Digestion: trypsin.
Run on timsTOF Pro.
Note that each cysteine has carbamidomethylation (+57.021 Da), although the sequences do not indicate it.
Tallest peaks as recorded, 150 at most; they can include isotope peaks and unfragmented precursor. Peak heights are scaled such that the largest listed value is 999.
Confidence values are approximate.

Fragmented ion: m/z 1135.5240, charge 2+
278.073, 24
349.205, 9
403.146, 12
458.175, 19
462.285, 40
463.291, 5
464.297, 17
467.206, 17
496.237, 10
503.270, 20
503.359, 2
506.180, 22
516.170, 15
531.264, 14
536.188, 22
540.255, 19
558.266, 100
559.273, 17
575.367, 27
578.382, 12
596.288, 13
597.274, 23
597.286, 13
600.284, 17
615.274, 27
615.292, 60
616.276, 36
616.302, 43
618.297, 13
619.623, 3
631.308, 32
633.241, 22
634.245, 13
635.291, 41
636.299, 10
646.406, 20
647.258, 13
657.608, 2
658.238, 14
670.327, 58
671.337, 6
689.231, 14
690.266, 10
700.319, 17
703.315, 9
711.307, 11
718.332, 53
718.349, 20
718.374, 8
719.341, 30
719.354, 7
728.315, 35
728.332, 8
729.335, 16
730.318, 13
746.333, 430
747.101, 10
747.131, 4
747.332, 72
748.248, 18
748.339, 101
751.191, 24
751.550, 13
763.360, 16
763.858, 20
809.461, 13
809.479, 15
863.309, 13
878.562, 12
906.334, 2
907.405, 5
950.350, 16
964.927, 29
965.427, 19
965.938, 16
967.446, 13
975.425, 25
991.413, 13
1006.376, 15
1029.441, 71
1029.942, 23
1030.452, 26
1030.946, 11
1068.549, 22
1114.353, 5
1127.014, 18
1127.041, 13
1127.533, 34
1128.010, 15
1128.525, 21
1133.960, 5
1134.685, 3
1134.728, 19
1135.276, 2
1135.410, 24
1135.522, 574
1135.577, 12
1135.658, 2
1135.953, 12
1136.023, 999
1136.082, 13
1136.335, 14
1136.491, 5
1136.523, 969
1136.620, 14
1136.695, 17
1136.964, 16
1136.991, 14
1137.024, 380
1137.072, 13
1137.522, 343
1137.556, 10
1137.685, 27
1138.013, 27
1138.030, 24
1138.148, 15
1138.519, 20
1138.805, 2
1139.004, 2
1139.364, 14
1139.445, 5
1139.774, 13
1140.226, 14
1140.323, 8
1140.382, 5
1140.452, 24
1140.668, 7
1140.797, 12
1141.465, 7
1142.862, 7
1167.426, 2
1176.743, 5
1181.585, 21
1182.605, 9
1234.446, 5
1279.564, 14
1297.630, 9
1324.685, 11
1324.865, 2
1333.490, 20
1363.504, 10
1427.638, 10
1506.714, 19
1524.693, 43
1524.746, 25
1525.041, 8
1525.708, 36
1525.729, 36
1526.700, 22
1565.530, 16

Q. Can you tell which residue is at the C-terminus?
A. Lysine, written K.

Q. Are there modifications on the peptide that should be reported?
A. No, nothing to report.

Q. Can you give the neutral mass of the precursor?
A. 2269.033 Da = 2 × (m/z − 1.00728).

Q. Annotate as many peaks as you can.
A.
349.205	y3
462.285	y4
463.291	y4 13C
540.255	b5-H2O
558.266	b5
559.273	b5 13C
575.367	y5
597.274	b6-H2O
615.292	b6
646.406	y6
718.332	a7
719.341	a7 13C
728.332	b7-H2O
746.333	b7
747.332	b7 13C
809.479	y7
907.405	y16++
964.927	y17++
965.427	y17++ 13C
1029.441	y18++
1029.942	y18++ 13C
1030.452	y18++ 13C2
1030.946	y18++ 13C3
1127.014	p-NH3++
1135.522	p++
1181.585	y10
1333.490	b12
1427.638	y12
1506.714	y13-H2O
1524.746	y13

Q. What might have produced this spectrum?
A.
1) VLEDTGMPMDDEQYALLTTK | high

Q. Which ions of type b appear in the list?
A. b5, b6, b7 and b12.

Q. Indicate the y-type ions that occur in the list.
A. y3, y4, y5, y6, y7, y10, y12, y13, y16, y17 and y18.

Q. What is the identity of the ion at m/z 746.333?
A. m/z 746.333 is identified as b7, representing the first 7 residues (VLEDTGM), charge 1+.